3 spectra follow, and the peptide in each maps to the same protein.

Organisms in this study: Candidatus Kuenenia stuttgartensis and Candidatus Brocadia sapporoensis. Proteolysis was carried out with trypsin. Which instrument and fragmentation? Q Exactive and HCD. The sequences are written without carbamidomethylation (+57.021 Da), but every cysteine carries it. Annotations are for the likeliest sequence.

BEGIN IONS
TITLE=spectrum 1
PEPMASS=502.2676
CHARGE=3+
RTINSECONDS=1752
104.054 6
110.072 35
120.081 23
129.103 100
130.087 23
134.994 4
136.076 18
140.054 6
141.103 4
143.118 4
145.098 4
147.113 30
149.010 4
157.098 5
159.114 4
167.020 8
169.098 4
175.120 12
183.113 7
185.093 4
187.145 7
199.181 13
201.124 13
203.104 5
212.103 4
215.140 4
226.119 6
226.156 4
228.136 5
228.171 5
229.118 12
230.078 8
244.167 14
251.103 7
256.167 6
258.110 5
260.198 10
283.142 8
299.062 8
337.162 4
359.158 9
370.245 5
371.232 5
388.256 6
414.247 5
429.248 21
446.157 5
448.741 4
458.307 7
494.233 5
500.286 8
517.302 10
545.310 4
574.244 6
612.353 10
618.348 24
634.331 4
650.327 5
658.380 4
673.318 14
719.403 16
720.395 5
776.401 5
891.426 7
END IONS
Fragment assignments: 147.11 is y1 | 260.20 is y2 | 388.26 is y3 | 517.30 is y4 | 618.35 is y5 | 719.40 is y6 | 228.17 is b2 | 673.32 is b6 | 337.16 is b6 2+ | 129.10 is y1-H2O | 130.09 is y1-NH3 | 370.25 is y3-H2O | 371.23 is y3-NH3 | 359.16 is internal TEQ | 446.16 is internal NDTD
Best match: VKNDTDLTTEQLK (near certain)

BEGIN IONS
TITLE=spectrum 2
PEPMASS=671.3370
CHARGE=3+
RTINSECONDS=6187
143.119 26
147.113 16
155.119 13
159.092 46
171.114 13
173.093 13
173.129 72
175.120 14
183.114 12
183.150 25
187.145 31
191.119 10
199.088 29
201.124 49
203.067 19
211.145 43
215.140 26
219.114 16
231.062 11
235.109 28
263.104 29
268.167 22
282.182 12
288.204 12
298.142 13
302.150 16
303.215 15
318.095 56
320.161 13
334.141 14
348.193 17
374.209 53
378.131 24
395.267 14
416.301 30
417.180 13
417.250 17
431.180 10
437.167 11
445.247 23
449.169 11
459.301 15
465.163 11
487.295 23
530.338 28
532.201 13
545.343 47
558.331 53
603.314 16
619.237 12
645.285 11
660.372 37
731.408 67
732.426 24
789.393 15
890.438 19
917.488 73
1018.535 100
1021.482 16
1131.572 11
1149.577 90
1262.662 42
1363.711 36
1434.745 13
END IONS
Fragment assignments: 147.11 is y1 | 303.22 is y2 | 416.30 is y3 | 545.34 is y4 | 660.37 is y5 | 731.41 is y6 | 917.49 is y7 | 1018.54 is y8 | 1149.58 is y9 | 1262.66 is y10 | 1363.71 is y11 | 1434.75 is y12 | 201.12 is b2 | 431.18 is b4 | 1131.57 is y9-H2O | 183.11 is b2-H2O | 298.14 is b3-H2O | 173.13 is a2 | 173.09 is internal AT | 187.15 is internal TL-CO | 191.12 is internal FA-CO | 203.07 is internal SD | 215.14 is internal TL | 219.11 is internal FA | 231.06 is internal DD | 235.11 is internal DF-CO | 263.10 is internal DF | 302.15 is internal FAT-H2O | 318.10 is internal SDD | 320.16 is internal FAT | 334.14 is internal DFA | 378.13 is internal DDF | 449.17 is internal DDFA | 465.16 is internal SDDF | 159.09 is imm W
Best match: LSDDFATLMTWADEIRK (near certain)

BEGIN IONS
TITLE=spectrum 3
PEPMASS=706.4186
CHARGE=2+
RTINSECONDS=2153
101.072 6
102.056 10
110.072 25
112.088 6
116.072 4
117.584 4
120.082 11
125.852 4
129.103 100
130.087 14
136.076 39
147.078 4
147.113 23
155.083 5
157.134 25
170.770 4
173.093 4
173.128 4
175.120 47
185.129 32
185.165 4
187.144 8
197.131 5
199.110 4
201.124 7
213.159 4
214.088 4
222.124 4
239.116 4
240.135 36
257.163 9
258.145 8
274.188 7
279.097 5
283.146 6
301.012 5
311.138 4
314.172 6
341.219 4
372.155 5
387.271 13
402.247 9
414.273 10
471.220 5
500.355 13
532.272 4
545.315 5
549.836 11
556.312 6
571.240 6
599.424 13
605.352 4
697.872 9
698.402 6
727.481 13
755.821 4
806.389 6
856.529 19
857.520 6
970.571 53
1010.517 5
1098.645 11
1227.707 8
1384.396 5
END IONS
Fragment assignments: 175.12 is y1 | 274.19 is y2 | 387.27 is y3 | 500.36 is y4 | 599.42 is y5 | 727.48 is y6 | 856.53 is y7 | 970.57 is y8 | 549.84 is y9 2+ | 1227.71 is y10 | 185.13 is b2 | 314.17 is b3 | 556.31 is b5 | 257.16 is y2-NH3 | 605.35 is y10-H2O 2+ | 157.13 is a2 | 341.22 is internal QVI | 372.16 is internal NEQ | 471.22 is internal NEQV | 101.07 is imm Q | 102.06 is imm E | 112.09 is imm R-NH3
Best match: LAEKNEQVILVR (near certain)

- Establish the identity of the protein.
  Pyruvate, phosphate dikinase (ppsA, Q1Q177, Kuenenia stuttgartiensis).

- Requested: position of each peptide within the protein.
  VKNDTDLTTEQLK (170-182), LAEKNEQVILVR (419-430), LSDDFATLMTWADEIRK (519-535).

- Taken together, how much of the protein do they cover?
  The coverage comes to 42 of 922 residues, or 5%.